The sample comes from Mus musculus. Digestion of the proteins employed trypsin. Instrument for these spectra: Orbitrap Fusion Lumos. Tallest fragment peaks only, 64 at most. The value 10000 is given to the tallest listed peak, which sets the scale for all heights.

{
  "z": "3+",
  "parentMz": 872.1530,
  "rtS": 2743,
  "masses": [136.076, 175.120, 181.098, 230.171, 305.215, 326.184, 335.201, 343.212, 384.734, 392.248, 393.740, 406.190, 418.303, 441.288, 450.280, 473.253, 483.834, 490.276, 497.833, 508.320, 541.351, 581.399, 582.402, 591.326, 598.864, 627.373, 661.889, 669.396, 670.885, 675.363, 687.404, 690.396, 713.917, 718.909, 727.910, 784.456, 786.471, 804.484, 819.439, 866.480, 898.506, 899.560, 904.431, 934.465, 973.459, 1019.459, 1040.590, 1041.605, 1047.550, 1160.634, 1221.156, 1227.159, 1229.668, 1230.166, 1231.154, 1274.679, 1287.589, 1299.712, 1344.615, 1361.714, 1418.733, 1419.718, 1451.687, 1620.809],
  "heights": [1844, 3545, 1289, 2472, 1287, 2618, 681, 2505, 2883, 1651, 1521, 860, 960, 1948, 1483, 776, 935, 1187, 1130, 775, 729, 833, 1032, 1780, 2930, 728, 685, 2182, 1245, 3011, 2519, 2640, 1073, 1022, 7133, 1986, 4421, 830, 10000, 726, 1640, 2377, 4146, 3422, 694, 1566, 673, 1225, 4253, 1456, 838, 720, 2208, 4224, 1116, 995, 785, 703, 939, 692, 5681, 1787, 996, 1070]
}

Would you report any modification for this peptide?
Yes, modified as follows: a TMTpro tag on the N-terminus and a TMTpro tag on K1.

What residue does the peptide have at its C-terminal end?
Arginine, i.e. R.

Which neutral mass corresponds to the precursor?
The m/z less the proton mass (1.00728), all multiplied by 3, is 2613.437 Da.

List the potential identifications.
(+304.21)-K(+304.21)GSISDGSNILDEVTFPAR
Est. probability: 99%

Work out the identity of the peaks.
* 175.120 = y1 +R
* 343.212 = y3 +PA
* 490.276 = y4 +F
* 591.326 = y5 +T
* 690.396 = y6 +V
* 819.439 = y7 +E
* 934.465 = y8 +D
* 1047.550 = y9 +L
* 1160.634 = y10 +I
* 1274.679 = y11 +N
* 1361.714 = y12 +S
* 1418.733 = y13 +G
* 1620.809 = y15 +SD
* 441.288 = b3^2 +(+304.21)-K(+304.21)GS
* 497.833 = b4^2 +I
* 541.351 = b5^2 +S
* 598.864 = b6^2 +D
* 627.373 = b7^2 +G
* 670.885 = b8^2 +S
* 727.910 = b9^2 +N
* 784.456 = b10^2 +I
* 898.506 = b12^2 +LD
* 326.184 = y3-17
* 473.253 = y4-17
* 661.889 = b8-18^2
* 718.909 = b9-18^2
* 866.480 = precursor-17^3
* 305.215 = cleaved tag